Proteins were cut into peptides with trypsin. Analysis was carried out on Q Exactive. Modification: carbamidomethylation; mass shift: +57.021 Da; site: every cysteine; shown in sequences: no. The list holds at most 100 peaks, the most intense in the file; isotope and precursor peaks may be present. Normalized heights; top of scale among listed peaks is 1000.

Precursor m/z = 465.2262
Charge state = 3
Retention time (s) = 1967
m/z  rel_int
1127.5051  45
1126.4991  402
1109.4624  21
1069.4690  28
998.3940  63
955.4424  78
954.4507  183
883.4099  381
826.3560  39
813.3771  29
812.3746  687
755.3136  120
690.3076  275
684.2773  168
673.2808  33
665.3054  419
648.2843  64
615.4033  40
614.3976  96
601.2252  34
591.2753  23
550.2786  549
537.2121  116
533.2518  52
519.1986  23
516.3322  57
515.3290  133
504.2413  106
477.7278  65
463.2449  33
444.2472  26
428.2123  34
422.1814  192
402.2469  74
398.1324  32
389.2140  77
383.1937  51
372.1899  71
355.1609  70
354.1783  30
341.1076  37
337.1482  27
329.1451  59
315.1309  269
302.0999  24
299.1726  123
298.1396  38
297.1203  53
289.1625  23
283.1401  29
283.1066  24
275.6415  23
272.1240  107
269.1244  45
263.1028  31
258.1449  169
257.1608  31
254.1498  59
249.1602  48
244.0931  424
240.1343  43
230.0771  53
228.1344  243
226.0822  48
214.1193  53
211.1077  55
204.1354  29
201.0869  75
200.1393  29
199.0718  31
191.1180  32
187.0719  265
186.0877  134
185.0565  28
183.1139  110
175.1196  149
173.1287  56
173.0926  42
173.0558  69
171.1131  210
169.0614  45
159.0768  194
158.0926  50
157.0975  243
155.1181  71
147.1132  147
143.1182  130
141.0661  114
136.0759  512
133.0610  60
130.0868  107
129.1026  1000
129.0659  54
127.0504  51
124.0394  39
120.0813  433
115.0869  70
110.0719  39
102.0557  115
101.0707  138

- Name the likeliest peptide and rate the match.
  * LNAEYIGEDNQK (confidence 0.99)

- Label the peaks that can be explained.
  imm Q 101.0707 | imm E 102.0557 | y1-H2O 129.1026 | y1-NH3 130.0868 | imm Y 136.0759 | y1 147.1132 | a2 200.1393 | b2-NH3 211.1077 | b2 228.1344 | y2-H2O 257.1608 | y2-NH3 258.1449 | b3 299.1726 | y6-NH3(2+) 337.1482 | y3-NH3 372.1899 | y3 389.2140 | b4 428.2123 | y4 504.2413 | b5 591.2753 | y6-NH3 673.2808 | y6 690.3076
Likely co-fragmented peptide: IGVGDAAFDSCRK (3+, m/z 465.90): b2 171.1131 | y3 463.2449 | y4 550.2786 | y5 665.3054 | y6 812.3746 | y7 883.4099 | y8 954.4507 | y9 1069.4690 | y10 1126.4991